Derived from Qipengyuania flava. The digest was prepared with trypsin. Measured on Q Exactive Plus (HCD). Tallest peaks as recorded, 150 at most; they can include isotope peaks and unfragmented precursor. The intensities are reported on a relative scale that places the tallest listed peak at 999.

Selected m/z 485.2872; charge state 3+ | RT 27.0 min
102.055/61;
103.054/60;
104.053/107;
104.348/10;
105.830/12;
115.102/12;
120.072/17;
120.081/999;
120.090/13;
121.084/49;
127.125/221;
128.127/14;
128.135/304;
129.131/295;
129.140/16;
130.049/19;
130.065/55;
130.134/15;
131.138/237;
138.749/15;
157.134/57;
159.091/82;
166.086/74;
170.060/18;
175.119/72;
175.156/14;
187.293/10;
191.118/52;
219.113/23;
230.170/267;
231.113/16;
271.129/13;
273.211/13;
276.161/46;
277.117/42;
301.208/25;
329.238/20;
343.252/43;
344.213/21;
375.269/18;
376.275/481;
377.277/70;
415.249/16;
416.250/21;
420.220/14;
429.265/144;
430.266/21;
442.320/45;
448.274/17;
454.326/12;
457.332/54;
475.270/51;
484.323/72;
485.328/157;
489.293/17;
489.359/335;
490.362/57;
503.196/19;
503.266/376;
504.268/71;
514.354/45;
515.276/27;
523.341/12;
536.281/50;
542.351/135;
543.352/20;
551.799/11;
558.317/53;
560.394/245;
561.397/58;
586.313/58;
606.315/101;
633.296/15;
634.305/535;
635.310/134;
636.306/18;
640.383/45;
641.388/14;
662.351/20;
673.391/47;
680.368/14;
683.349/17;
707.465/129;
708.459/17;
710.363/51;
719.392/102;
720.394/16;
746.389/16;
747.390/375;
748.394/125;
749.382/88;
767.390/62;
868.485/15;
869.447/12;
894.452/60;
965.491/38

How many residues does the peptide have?
9 residues.

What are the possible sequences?
(tmt)-SGEMLFAIK(tmt)
Confidence in the match: 0.99

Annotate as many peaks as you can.
imm F = 120.081, b_4 = 634.305, y_1 = 376.275, b_3 = 503.266, b_5 = 747.390, y_2 = 489.359, tag reporter = 128.135, tag reporter = 129.131, cleaved tag = 230.170, y_3 = 560.394, tag reporter = 131.138, tag reporter = 127.125, b_4 isotope = 635.310, y_4 = 707.465, b_5 isotope = 748.394, imm M = 104.053, a_5 = 719.392, a_4 = 606.315, b_3 isotope = 504.268, y_1 isotope = 377.277, imm E = 102.055, b_6 = 894.452, y_3 isotope = 561.397, y_2 isotope = 490.362, internal FA-28 = 191.118, a_3 = 475.270, imm F isotope = 121.084, b_7 = 965.491, internal FA = 219.113, a_5 isotope = 720.394, tag reporter = 129.140, tag reporter = 130.134, tag reporter = 128.127

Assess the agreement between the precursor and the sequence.
The theoretical value, m/z 485.2878, yields a relative error of -1.3 ppm.